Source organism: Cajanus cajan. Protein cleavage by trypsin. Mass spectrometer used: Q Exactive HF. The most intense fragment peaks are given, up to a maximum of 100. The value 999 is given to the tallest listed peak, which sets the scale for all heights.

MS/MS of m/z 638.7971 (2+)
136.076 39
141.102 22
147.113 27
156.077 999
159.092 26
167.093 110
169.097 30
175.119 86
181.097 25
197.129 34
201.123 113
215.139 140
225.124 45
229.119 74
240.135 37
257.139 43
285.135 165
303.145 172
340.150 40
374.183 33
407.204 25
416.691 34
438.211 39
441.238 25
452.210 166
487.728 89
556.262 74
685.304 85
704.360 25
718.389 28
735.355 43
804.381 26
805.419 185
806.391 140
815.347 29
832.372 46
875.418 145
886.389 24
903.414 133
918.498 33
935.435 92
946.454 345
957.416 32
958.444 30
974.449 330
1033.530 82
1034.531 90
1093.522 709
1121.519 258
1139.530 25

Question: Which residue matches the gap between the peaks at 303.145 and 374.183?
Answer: The difference is 71.038, which corresponds to alanine (A), residue mass 71.037.

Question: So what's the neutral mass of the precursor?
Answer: 1275.580 Da, from (m/z − 1.00728) × 2.

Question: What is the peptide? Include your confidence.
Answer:
#1 HFRDEFAAFH	high

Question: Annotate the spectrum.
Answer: 156.077 = y1; 257.139 = a2; 285.135 = b2; 303.145 = y2; 374.183 = y3; 416.691 = b6 2+; 441.238 = b3; 452.210 = b7 2+; 487.728 = b8 2+; 556.262 = b4; 685.304 = b5; 804.381 = a6; 815.347 = b6-NH3; 832.372 = b6; 875.418 = a7; 886.389 = b7-NH3; 903.414 = b7; 946.454 = a8; 957.416 = b8-NH3; 974.449 = b8; 1093.522 = a9; 1121.519 = b9; 1139.530 = y9

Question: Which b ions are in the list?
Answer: b2, b3, b4, b5, b6, b7, b8 and b9.